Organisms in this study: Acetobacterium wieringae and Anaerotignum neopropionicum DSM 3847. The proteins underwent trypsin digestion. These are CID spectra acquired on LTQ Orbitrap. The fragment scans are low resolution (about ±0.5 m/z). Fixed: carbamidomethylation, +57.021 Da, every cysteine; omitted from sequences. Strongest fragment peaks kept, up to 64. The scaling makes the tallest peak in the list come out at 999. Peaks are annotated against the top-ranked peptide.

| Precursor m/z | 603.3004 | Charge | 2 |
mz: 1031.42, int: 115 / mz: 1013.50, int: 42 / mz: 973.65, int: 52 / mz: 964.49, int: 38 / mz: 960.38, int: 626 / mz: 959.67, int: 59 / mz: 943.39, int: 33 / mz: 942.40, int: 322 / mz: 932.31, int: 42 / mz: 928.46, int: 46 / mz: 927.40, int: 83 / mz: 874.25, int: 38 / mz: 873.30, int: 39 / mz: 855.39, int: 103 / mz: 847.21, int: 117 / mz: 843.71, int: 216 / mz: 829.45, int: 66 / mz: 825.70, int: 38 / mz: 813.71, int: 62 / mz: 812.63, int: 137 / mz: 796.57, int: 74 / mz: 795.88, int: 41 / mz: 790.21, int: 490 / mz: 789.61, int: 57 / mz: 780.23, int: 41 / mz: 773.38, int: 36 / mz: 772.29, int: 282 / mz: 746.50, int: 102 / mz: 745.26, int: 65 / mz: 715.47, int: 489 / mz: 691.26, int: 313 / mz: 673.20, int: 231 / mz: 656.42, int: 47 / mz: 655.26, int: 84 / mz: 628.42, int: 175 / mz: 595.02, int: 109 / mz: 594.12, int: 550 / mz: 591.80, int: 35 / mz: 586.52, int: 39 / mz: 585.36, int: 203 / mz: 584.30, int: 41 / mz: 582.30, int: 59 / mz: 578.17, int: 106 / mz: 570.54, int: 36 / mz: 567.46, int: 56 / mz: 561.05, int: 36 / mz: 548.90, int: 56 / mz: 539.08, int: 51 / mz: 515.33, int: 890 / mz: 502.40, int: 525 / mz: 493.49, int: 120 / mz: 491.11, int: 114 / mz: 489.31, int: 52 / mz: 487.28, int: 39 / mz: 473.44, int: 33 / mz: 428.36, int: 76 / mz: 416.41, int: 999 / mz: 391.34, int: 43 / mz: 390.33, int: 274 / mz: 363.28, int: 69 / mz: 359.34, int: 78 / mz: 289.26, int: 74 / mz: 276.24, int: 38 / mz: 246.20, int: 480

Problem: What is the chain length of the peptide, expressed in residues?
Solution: Residue count: 11.

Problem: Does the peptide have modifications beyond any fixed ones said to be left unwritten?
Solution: None.

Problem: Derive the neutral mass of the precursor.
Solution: Take the m/z, subtract 1.00728, multiply what remains by 2, and you get 1204.586 Da.

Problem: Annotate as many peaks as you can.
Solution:
* 416.41 = y4
* 515.33 = y5
* 960.38 = b9
* 594.12 = precursor-H2O 2+
* 502.40 = y9 2+
* 790.21 = b7
* 715.47 = y7
* 246.20 = y2
* 942.40 = b9-H2O
* 691.26 = b6
* 772.29 = b7-H2O
* 673.20 = b6-H2O
* 628.42 = y6
* 493.49 = y9-H2O 2+
* 847.21 = b8
* 1031.42 = b10
* 491.11 = b4
* 578.17 = b5
* 359.34 = y3
* 1013.50 = b10-H2O
* 561.05 = b5-NH3

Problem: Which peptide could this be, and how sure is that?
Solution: SDCQSIVGIAR, 99%

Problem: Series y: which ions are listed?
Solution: y2, y3, y4, y5, y6, y7 and y9.

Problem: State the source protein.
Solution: Phenylalanine--tRNA ligase beta subunit (pheT, A0ABY6HKW3, Acetobacterium wieringae), residues 172 to 182.

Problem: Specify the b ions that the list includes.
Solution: b4, b5, b6, b7, b8, b9 and b10.